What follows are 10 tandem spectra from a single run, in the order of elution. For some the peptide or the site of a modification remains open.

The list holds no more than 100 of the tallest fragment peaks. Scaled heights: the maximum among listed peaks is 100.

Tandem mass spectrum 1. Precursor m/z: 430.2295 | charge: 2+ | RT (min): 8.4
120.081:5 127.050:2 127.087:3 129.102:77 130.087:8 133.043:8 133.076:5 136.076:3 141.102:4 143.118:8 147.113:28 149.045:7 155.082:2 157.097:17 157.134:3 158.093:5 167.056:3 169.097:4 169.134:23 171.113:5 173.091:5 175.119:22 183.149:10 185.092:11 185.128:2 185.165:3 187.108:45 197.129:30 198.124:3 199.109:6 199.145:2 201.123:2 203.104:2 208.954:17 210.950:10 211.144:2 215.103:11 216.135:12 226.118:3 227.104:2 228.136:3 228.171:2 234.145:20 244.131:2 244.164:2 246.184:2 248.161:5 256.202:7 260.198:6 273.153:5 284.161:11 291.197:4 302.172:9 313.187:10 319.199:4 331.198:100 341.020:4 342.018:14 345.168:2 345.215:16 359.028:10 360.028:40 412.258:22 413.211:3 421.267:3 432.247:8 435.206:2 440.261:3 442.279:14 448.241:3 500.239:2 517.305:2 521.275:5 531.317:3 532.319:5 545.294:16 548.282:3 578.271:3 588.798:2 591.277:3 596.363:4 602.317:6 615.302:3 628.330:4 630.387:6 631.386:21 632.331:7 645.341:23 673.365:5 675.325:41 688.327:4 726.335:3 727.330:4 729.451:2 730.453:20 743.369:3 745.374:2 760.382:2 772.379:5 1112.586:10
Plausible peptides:
1. VSQPEATK - high
Annotation: {"147.113": "y1 +K", "248.161": "y2 +T", "319.199": "y3 +A", "448.241": "y4 +E", "545.294": "y5 +P", "273.153": "y5++", "760.382": "y7 +SQ", "187.108": "b2 +VS", "129.102": "y1-H2O", "130.087": "y1-NH3", "302.172": "y3-NH3", "169.097": "b2-H2O"}

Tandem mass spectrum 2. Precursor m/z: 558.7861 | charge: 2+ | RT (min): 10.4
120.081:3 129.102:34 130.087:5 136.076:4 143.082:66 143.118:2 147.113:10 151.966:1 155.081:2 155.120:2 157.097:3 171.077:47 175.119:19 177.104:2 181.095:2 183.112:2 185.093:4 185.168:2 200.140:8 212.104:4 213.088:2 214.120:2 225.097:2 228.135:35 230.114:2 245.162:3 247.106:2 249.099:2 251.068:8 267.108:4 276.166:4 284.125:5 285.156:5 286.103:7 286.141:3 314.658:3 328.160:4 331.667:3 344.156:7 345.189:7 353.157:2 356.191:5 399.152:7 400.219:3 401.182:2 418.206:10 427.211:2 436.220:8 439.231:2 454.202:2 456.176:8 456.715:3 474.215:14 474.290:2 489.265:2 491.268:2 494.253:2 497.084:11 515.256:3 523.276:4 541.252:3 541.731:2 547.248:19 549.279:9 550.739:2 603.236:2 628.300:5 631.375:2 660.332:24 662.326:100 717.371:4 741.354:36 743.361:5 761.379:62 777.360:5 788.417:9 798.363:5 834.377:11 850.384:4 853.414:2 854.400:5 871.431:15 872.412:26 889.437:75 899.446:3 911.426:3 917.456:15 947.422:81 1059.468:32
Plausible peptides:
1. AK(fo)QTLENER - high
Annotation: {"175.119": "y1 +R", "418.206": "y3 +NE", "547.248": "y4 +E", "660.332": "y5 +L", "761.379": "y6 +T", "889.437": "y7 +Q", "228.135": "b2 +AK(fo)", "356.191": "b3 +Q", "401.182": "y3-NH3", "743.361": "y6-H2O", "871.431": "y7-H2O", "872.412": "y7-NH3", "436.220": "y7-H2O++", "439.231": "b4-H2O", "200.140": "a2"}

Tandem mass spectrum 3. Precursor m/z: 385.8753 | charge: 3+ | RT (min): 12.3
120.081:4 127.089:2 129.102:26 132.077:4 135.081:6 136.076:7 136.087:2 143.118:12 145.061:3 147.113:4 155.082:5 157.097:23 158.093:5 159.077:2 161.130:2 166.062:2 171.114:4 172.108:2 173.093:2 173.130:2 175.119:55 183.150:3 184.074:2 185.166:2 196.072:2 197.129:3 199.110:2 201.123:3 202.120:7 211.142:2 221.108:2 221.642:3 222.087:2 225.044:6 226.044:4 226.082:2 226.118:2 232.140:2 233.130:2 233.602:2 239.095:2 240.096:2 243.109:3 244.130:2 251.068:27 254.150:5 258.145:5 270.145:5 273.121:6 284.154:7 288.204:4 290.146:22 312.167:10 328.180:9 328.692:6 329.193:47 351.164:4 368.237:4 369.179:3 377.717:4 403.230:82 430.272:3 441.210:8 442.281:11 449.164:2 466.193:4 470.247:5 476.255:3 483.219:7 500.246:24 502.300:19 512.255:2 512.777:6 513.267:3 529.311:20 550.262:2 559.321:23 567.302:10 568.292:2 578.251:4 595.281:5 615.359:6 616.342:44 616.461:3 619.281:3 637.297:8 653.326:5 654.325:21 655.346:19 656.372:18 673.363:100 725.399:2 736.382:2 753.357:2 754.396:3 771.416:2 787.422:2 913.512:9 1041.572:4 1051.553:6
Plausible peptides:
1. NQK(me)DPGVLDR - moderate
2. NQKD(me)PGVLDR - very low
The site of the modification is ambiguous.
Annotation under the best match: {"175.119": "y1 +R", "290.146": "y2 +D", "403.230": "y3 +L", "202.120": "y3++", "502.300": "y4 +V", "559.321": "y5 +G", "656.372": "y6 +P", "328.692": "y6++", "913.512": "y8 +K(me)D", "1041.572": "y9 +Q", "243.109": "b2 +NQ", "500.246": "b4 +K(me)D", "654.325": "b6 +PG", "158.093": "y1-NH3", "273.121": "y2-NH3", "512.777": "y9-NH3++", "226.082": "b2-NH3", "483.219": "b4-NH3", "637.297": "b6-NH3", "254.150": "int(PGV)", "369.179": "int(DPGV)"}

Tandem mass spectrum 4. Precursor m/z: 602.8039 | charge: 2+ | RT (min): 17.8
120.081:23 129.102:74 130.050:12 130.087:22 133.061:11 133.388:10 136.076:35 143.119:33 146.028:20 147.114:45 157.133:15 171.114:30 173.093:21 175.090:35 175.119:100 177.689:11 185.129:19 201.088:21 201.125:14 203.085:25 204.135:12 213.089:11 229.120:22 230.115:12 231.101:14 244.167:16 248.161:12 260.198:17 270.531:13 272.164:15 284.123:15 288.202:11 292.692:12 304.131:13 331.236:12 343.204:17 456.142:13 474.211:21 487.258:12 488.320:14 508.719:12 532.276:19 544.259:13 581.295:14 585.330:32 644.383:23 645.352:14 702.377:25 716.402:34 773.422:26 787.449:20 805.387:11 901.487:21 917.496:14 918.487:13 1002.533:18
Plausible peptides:
1. MATNAAAQN(deam)AIK - moderate
2. MATNAAAQ(deam)NAIK - very low
The site of the modification is ambiguous.
Annotation under the best match: {"147.114": "y1 +K", "260.198": "y2 +I", "331.236": "y3 +A", "645.352": "y6 +AQN(deam)", "716.402": "y7 +A", "787.449": "y8 +A", "901.487": "y9 +N", "1002.533": "y10 +T", "203.085": "b2 +MA", "304.131": "b3 +T", "129.102": "y1-H2O", "130.087": "y1-NH3", "175.090": "a2"}

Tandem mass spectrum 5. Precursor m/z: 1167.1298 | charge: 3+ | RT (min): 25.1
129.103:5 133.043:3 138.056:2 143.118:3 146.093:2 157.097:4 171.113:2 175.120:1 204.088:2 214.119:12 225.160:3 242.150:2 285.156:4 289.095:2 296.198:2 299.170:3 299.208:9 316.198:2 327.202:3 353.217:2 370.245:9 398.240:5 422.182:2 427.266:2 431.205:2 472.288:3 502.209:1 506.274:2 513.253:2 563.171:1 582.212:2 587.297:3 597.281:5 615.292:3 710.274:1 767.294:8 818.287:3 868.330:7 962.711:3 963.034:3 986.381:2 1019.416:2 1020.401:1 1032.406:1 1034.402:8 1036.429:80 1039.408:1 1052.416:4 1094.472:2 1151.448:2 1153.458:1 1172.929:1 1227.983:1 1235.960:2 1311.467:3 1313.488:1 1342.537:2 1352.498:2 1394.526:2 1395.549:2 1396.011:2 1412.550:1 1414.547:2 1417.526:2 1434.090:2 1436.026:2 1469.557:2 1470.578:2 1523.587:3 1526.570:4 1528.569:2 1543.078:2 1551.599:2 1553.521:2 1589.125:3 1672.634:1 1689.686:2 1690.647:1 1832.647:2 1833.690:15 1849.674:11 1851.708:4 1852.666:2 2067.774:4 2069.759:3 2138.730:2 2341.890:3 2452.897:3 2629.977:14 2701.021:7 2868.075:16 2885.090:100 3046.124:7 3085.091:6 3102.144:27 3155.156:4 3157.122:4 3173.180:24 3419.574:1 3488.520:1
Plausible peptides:
1. GVGLAGC(cam)PSAC(cam)QC(cam)NPHGSYGGTC(cam)DPATGQC(cam)SC(cam)R - very high
Annotation: {"175.120": "y1 +R", "422.182": "y3 +SC(cam)", "582.212": "y4 +C(cam)", "710.274": "y5 +Q", "767.294": "y6 +G", "868.330": "y7 +T", "1036.429": "y9 +PA", "1151.448": "y10 +D", "1311.467": "y11 +C(cam)", "1412.550": "y12 +T", "1469.557": "y13 +G", "1526.570": "y14 +G", "1833.690": "y17 +GSY", "2067.774": "y19 +PH", "1034.402": "y19++", "2341.890": "y21 +C(cam)N", "2629.977": "y23 +C(cam)Q", "2701.021": "y24 +A", "1394.526": "y25++ +S", "2885.090": "y26 +P", "3102.144": "y28 +GC(cam)", "1551.599": "y28++", "3173.180": "y29 +A", "157.097": "b2 +GV", "214.119": "b3 +G", "327.202": "b4 +L", "398.240": "b5 +A", "615.292": "b7 +GC(cam)", "1395.549": "b28++", "1019.416": "y9-NH3", "1672.634": "y15-NH3", "2452.897": "y22-NH3", "2868.075": "y26-NH3", "3085.091": "y28-NH3", "1543.078": "y28-NH3++", "3155.156": "y29-H2O", "597.281": "b7-H2O", "1414.547": "b14-H2O", "129.103": "a2", "299.208": "a4", "370.245": "a5", "587.297": "a7", "143.118": "int(GL-CO)", "171.113": "int(GL)", "242.150": "int(GLA)", "289.095": "int(C(cam)Q)", "299.170": "int(GLAG)", "563.171": "int(C(cam)QC(cam)N)", "133.043": "immonium C(cam)"}

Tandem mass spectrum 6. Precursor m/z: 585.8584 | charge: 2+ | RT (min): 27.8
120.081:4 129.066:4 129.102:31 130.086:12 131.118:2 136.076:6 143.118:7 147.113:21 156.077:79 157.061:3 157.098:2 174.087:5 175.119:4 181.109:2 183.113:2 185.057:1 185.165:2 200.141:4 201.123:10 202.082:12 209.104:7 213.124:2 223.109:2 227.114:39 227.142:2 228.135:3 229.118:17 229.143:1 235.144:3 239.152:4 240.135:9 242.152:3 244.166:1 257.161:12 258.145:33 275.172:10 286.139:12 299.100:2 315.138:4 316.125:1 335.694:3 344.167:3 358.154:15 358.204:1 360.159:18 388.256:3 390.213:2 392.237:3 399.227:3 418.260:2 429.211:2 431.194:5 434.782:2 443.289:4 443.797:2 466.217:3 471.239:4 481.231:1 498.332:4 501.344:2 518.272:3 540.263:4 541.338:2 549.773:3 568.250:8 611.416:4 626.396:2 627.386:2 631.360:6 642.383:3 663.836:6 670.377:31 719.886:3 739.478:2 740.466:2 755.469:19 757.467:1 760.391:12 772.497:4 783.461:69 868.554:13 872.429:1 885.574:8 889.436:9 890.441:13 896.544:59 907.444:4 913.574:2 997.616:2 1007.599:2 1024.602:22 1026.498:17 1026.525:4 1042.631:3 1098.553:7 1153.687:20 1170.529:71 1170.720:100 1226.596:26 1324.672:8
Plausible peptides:
1. KELK(ac)ELIQK - high
Annotation: {"147.113": "y1 +K", "275.172": "y2 +Q", "388.256": "y3 +I", "501.344": "y4 +L", "913.574": "y7 +LK(ac)E", "1042.631": "y8 +E", "258.145": "b2 +KE", "541.338": "b4 +LK(ac)", "670.377": "b5 +E", "335.694": "b5++", "783.461": "b6 +L", "392.237": "b6++", "896.544": "b7 +I", "1024.602": "b8 +Q", "129.102": "y1-H2O", "130.086": "y1-NH3", "257.161": "y2-H2O", "240.135": "b2-H2O", "642.383": "a5", "755.469": "a6", "868.554": "a7", "143.118": "immonium K(ac)"}

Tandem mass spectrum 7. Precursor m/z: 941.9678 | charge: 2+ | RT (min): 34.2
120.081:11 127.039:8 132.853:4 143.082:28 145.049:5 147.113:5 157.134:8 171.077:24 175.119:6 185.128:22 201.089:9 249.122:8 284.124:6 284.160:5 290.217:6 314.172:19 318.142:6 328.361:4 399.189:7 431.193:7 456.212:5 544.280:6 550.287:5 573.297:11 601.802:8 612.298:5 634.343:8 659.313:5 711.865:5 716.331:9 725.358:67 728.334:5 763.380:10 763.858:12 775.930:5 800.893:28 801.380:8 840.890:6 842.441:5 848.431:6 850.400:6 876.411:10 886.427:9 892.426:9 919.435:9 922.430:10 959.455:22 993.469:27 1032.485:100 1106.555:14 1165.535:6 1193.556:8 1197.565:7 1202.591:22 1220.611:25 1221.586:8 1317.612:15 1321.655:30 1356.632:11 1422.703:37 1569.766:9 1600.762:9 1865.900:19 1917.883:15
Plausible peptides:
1. IAEFTTNLTEEEEK(me)SK - low
2. IAEFTTNLTEEE(me)EKSK - very low
3. IAEFTTNLTEEEE(me)KSK - very low
The site of the modification is ambiguous.
Annotation under the best match: {"147.113": "y1 +K", "634.343": "y5", "763.380": "y6 +E", "892.426": "y7 +E", "993.469": "y8 +T", "1106.555": "y9 +L", "1220.611": "y10 +N", "1321.655": "y11 +T", "1422.703": "y12 +T", "711.865": "y12++", "1569.766": "y13 +F", "185.128": "b2 +IA", "314.172": "b3 +E", "1202.591": "y10-H2O", "601.802": "y10-H2O++", "840.890": "y14-H2O++", "876.411": "y15-H2O++", "544.280": "b5-H2O", "157.134": "a2", "120.081": "immonium F"}

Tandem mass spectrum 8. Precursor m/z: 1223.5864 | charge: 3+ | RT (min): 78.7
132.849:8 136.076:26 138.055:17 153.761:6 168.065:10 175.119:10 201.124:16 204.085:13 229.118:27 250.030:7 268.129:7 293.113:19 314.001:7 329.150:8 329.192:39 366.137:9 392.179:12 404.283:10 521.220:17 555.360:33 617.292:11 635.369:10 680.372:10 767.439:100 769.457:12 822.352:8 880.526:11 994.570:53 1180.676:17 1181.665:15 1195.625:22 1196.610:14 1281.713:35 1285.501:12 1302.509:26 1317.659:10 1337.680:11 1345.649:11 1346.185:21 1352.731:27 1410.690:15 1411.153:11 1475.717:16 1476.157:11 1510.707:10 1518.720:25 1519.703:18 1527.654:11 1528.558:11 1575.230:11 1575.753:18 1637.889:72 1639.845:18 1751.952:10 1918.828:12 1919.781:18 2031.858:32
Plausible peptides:
1. VEYELSEEGDEPQYLDLPSTATSVNIPDLLPGR with a sodium ion in place of a proton (+21.982 Da) (unlocalised) - low
Annotation: {"175.119": "y1 +R", "329.192": "y3 +PG", "555.360": "y5 +LL", "767.439": "y7 +PD", "880.526": "y8 +I", "994.570": "y9 +N", "1180.676": "y11 +SV", "1281.713": "y12 +T", "1352.731": "y13 +A", "1637.889": "y16 +PST", "1345.649": "y25++", "229.118": "b2 +VE", "392.179": "b3 +Y", "521.220": "b4 +E", "1302.509": "b11", "2031.858": "b17", "201.124": "a2", "293.113": "int(EY)", "617.292": "int(PQYLD)", "136.076": "immonium Y"}

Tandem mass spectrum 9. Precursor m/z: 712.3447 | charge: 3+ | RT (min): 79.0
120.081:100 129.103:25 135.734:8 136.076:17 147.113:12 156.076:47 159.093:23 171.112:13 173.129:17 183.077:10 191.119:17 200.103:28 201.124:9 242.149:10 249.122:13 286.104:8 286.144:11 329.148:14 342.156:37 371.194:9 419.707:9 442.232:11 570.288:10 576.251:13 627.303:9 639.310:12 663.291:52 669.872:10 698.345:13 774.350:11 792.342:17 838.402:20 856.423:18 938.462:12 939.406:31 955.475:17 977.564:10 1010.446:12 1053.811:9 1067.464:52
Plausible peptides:
1. AQELQQTGVLGAFESSFWH - very high
Annotation: {"156.076": "y1 +H", "342.156": "y2 +W", "576.251": "y4 +SF", "663.291": "y5 +S", "792.342": "y6 +E", "939.406": "y7 +F", "1010.446": "y8 +A", "1067.464": "y9 +G", "200.103": "b2 +AQ", "329.148": "b3 +E", "442.232": "b4 +L", "570.288": "b5 +Q", "698.345": "b6 +Q", "856.423": "b8 +TG", "955.475": "b9 +V", "183.077": "b2-NH3", "838.402": "b8-H2O", "938.462": "b9-NH3", "171.112": "int(LG)", "242.149": "int(LQ)", "371.194": "int(QEL)", "120.081": "immonium F", "159.093": "immonium W"}

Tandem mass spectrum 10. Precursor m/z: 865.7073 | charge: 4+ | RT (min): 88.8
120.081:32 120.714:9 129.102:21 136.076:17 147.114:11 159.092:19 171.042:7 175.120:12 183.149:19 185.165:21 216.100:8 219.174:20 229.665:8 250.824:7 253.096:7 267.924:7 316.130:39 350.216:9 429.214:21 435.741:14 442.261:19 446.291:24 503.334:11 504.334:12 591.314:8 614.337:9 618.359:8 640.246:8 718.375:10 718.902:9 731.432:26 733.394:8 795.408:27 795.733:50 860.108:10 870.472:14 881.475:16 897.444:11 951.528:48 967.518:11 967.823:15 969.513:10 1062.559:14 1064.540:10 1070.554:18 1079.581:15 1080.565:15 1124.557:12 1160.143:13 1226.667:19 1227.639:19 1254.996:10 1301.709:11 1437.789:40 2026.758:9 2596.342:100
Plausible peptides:
1. WELLQQMN(deam)VGTRPINLEPIFQGYIDSLKR - very low
2. WELLQQMNVGTRPIN(deam)LEPIFQGYIDSLKR - very low
3. WELLQ(deam)QMNVGTRPINLEPIFQGYIDSLKR - very low
4. WELLQQ(deam)MNVGTRPINLEPIFQGYIDSLKR - very low
The site of the modification is ambiguous.
Annotation under the best match: {"175.120": "y1 +R", "503.334": "y4 +SLK", "618.359": "y5 +D", "731.432": "y6 +I", "951.528": "y8 +GY", "1079.581": "y9 +Q", "1226.667": "y10 +F", "718.902": "y12++ +PI", "316.130": "b2 +WE", "429.214": "b3 +L", "1062.559": "y9-NH3", "120.081": "immonium F", "136.076": "immonium Y", "159.092": "immonium W"}

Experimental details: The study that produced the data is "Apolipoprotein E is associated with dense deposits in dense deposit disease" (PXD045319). Biological source: Homo sapiens. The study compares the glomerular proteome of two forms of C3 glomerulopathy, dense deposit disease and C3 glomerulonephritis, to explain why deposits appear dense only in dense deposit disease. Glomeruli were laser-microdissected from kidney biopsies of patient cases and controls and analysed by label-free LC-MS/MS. Sample conditions: material: laser-microdissected glomeruli (FFPE kidney biopsy). Proteins were cut into peptides with trypsin.